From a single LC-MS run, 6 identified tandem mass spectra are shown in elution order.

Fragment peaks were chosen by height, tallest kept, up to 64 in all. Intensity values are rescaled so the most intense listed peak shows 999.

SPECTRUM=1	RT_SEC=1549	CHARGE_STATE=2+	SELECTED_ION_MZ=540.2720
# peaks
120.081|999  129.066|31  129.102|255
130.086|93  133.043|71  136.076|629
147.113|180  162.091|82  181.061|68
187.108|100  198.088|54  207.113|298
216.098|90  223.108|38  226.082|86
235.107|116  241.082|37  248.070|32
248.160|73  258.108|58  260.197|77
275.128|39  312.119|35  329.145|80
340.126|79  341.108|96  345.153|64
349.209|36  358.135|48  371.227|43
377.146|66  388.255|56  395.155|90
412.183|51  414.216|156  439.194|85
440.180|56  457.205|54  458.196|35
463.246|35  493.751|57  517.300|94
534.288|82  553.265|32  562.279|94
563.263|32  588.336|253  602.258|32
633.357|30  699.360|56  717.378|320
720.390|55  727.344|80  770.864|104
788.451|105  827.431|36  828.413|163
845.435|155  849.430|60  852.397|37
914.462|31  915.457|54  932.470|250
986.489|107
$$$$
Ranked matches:
#1 FSQEAEQLK (0.99)
Matched peaks: imm F 120.081; y1-18 129.102; y1-17 130.086; y1 147.113; int(SQ-18) 198.088; a2 207.113; int(SQ) 216.098; b2 235.107; int(QE) 258.108; y2 260.197; int(QEA) 329.145; b3-18 345.153; y3-17 371.227; y3 388.255; y7-18^2 414.216; y4 517.300; y5 588.336; y6-18 699.360; y6 717.378; y7-18 827.431; y7-17 828.413; y7 845.435; y8-18 914.462; y8 932.470

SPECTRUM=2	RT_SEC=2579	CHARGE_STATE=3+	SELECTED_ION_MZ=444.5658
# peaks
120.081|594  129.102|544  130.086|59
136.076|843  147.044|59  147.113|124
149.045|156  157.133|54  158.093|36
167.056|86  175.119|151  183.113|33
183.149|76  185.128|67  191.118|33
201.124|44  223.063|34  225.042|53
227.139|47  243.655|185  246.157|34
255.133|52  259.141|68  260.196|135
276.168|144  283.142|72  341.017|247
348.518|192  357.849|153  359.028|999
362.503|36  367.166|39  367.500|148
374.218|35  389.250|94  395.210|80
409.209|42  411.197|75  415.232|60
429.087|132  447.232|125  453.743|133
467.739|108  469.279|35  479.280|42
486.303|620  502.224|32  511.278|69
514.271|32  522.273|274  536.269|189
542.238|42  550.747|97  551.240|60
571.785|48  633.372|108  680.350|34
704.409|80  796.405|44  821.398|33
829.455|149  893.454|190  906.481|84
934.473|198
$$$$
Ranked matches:
#1 YFKPGM(+15.99)AFNLK (0.99)
Matched peaks: imm F 120.081; y1-18 129.102; y1-17 130.086; imm Y 136.076; y1 147.113; y2 260.196; a2 283.142; y8-64^2 415.232; y8^2 447.232; y9-64^2 479.280; y9^2 511.278; y7 796.405; y8-64 829.455; y8 893.454

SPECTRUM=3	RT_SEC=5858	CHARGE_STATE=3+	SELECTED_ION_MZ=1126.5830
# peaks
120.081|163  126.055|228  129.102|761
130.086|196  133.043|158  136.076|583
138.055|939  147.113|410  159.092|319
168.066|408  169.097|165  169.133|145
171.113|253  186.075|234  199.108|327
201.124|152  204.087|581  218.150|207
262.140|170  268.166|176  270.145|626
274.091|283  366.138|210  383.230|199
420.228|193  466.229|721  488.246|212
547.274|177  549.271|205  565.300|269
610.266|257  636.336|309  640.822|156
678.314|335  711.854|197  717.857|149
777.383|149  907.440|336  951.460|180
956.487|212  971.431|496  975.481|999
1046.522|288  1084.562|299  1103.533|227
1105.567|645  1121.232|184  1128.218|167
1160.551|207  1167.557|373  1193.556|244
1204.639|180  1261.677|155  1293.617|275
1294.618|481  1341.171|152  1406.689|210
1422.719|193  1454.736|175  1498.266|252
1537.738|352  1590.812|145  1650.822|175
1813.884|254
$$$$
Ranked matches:
#1 TPAISDLNLYEQTGLKNILTTTEQSVDVDAK (0.90)
Matched peaks: y1-18 129.102; y1-17 130.086; imm Y 136.076; y1 147.113; a2 171.113; b2 199.108; y2-17 201.124; y2 218.150; b3 270.145; b4 383.230; y5 547.274; y12 1293.617; y26^2 1454.736; y27^2 1498.266

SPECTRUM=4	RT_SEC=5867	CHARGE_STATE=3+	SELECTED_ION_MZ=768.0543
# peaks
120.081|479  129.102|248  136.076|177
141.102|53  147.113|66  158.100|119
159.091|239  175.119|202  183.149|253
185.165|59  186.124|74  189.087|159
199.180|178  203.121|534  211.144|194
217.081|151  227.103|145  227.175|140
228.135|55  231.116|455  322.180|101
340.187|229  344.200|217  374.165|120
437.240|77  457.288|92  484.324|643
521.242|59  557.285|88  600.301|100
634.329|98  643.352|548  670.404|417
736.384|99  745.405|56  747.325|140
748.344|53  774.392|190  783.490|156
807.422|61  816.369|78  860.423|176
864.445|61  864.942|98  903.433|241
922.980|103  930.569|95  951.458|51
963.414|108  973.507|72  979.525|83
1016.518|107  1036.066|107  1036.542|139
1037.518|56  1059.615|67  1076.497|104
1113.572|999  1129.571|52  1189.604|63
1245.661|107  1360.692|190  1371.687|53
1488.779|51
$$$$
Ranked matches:
#1 SEPEPIYM(+15.99)LIPLEMPSANVR (0.99)
Matched peaks: imm Y 136.076; y1 175.119; a2 189.087; b2 217.081; y6^2 322.180; int(EPI) 340.187; int(PEPI) 437.240; int(PIYM(+15.99)) 521.242; y10^2 557.285; int(PEPIY) 600.301; int(PIYM(+15.99)L) 634.329; y6 643.352; y7 774.392; b7 816.369; y8 903.433; b8 963.414; y9 1016.518; b9 1076.497; y10 1113.572
Likely interfering peptide: MVILVQEKDGEEFLWPVLR (3+), giving b2 231.116; b3 344.200; b4 457.288; y4 484.324; y5 670.404; y6 783.490; y10 1245.661; y11 1360.692; b12 1371.687; y12 1488.779

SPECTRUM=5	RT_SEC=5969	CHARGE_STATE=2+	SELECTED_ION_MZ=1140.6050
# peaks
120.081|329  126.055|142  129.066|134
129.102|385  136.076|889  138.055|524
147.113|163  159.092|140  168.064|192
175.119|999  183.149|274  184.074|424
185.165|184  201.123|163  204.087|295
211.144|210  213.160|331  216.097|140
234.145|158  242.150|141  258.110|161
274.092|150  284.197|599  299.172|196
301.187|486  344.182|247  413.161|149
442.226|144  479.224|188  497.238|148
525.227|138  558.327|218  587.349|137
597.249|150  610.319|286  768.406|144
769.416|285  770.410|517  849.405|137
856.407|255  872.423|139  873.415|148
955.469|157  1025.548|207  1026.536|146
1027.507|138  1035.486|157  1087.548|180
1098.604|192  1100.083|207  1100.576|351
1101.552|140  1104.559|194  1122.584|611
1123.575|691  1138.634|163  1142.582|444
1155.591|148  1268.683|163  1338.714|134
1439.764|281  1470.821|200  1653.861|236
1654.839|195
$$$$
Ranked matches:
#1 QGITNIDVTAEITSYLDLVSK (0.90)
Matched peaks: y1-18 129.102; imm Y 136.076; y1 147.113; y2 234.145; b3 299.172; b5-17 497.238; b6-17 610.319; y9 1025.548; y10 1138.634; y12 1338.714; y13 1439.764; y15 1653.861

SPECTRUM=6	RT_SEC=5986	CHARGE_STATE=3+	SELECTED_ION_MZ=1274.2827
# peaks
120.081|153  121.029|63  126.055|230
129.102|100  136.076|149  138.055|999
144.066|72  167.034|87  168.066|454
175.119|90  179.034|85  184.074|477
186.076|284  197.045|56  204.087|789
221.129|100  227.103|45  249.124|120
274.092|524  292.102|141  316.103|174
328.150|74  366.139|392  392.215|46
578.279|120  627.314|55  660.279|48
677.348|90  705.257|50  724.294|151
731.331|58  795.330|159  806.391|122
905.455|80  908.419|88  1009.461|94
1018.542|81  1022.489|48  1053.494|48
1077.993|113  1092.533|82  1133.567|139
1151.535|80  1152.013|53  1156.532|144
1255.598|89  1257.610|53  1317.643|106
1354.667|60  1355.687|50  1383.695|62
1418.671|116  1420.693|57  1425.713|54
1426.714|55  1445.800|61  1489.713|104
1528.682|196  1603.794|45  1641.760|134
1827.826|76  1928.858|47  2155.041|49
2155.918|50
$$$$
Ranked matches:
#1 SLSC(+57.02)LKESFSDLSNTYTTALLAYVFTLAGDM(+15.99)ETR (0.90)
Matched peaks: imm F 120.081; imm Y 136.076; y1 175.119; y6 724.294; y7-64 731.331; y7 795.330; b8 905.455; y8 908.419; y9 1009.461; b19^2 1053.494; y10-64 1092.533; y10 1156.532; y11 1255.598; y12-64 1354.667; y12 1418.671; y13 1489.713

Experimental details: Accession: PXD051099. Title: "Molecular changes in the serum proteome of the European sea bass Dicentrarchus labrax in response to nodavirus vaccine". The sample under study is from Dicentrarchus labrax. Sample conditions: material: blood serum. Proteins were digested with trypsin. Instrument of acquisition: Orbitrap Exploris 480.